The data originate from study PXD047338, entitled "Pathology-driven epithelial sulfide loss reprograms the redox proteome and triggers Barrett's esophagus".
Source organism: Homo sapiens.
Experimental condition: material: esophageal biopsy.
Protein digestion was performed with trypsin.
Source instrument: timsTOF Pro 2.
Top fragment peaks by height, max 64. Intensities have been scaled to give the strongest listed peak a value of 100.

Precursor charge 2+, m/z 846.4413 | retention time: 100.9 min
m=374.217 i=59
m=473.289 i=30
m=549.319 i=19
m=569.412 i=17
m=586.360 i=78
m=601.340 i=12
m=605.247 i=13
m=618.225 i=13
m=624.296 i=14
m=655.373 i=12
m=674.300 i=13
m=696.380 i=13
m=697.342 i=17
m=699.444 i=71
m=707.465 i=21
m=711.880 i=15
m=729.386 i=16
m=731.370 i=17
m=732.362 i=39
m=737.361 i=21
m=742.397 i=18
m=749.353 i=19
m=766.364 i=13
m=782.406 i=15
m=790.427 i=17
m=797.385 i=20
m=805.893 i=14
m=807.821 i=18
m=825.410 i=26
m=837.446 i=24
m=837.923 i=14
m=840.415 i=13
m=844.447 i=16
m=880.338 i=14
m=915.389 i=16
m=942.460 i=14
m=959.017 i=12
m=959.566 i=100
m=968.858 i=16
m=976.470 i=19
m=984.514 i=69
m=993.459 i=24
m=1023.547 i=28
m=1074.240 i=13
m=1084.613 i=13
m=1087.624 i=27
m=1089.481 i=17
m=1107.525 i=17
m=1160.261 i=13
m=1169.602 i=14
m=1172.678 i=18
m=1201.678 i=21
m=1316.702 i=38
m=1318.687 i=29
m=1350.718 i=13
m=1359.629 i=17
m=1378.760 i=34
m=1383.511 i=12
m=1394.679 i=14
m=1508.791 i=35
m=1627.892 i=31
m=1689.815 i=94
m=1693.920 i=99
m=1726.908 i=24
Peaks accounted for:
y3: 374.217
y4: 473.289
y5: 586.360
y10++: 601.340
b5: 605.247
y6: 699.444
parent-H2O++: 837.446
parent-NH3++: 837.923
b7: 880.338
y8: 959.566
y9: 1087.624
b9-NH3: 1089.481
y10: 1201.678
y11: 1316.702
b11: 1318.687
Possible peptides:
#1 DFIDNQM[+15.9949]LLLVAQR [near certain, 99%]
Modified residues: oxidation on M7
Formula: C74H122N20O23S
Share of listed intensity explained: 33%
From protein: Protein phosphatase Slingshot homolog 3 (SSH3, Q8TE77)
Species: Homo sapiens
Observed mass: 1690.868 Da
Order taken from the database: D1-I3, A12-R14